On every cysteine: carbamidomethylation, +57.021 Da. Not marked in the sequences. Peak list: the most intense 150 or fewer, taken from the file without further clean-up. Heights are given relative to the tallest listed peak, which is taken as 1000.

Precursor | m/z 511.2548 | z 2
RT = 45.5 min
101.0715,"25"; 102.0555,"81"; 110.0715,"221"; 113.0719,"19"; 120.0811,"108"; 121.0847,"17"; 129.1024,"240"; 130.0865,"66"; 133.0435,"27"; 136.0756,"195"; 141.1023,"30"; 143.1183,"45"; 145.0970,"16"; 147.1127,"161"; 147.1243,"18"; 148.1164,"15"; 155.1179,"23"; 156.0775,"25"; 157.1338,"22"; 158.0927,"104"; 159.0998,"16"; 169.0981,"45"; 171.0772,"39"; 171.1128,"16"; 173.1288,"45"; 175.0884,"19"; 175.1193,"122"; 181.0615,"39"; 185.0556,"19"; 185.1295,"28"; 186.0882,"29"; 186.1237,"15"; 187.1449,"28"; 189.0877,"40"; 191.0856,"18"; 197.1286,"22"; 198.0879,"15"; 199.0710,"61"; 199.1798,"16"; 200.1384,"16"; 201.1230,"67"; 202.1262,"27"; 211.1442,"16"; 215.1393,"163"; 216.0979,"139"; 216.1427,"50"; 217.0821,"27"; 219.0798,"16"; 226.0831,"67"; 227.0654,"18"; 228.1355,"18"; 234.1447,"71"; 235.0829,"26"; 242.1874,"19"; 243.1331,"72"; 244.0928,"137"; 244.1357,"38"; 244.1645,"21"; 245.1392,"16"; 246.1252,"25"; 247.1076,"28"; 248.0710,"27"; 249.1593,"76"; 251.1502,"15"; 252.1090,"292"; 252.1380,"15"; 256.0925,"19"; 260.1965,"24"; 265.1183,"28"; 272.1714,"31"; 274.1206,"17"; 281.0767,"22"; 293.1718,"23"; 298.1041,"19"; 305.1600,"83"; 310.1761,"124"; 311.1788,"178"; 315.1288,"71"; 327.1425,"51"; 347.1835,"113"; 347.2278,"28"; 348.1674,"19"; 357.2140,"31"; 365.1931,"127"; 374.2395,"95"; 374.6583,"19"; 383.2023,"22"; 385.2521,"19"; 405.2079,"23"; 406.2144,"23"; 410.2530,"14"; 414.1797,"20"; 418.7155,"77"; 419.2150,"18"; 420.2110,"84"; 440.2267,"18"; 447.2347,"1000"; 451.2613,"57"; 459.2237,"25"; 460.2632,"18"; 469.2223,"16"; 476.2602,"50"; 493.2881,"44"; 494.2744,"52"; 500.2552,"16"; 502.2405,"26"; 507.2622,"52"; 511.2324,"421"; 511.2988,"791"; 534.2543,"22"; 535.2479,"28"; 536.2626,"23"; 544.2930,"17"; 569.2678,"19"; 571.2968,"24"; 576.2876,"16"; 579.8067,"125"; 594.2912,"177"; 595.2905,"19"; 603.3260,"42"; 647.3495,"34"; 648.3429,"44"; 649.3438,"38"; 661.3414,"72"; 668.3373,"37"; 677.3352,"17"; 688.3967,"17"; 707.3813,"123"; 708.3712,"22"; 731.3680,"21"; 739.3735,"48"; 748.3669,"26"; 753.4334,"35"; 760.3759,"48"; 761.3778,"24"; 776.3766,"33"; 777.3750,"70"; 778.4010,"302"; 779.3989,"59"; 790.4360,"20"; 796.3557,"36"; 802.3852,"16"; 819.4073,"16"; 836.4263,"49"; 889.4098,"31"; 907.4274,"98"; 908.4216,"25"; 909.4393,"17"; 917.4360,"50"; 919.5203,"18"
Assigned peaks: y1 +K (147.1127), y2 +S (234.1447), y3 +L (347.2278), y4 +C (507.2622), y5 +S (594.2912), y6 +I (707.3813), y7 +A (778.4010), b2 +NE (244.0928), b3 +A (315.1288), y1-H2O (129.1024), y1-NH3 (130.0865), y5-H2O (576.2876), b2-H2O (226.0831), b2-NH3 (227.0654), b3-NH3 (298.1041), a2 (216.0979), p-H2O++ (502.2405), Imm-E (102.0555), Imm-C(cam) (133.0435), y1 13C (148.1164), y5 13C (595.2905), y7 13C (779.3989)
Peptide candidates:
1. NEAISCLSK (prob. 0.99)
Modified residues: only the fixed ones | Molecular formula: C41H72N12O16S | Monoisotopic mass: 1020.4910 Da | Cleavages seen: 7 of 8 | Precursor neutral mass: 1020.495 Da | Stretches of unproven order: N1-E2

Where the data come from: The peptides result from digestion with trypsin. These are HCD spectra.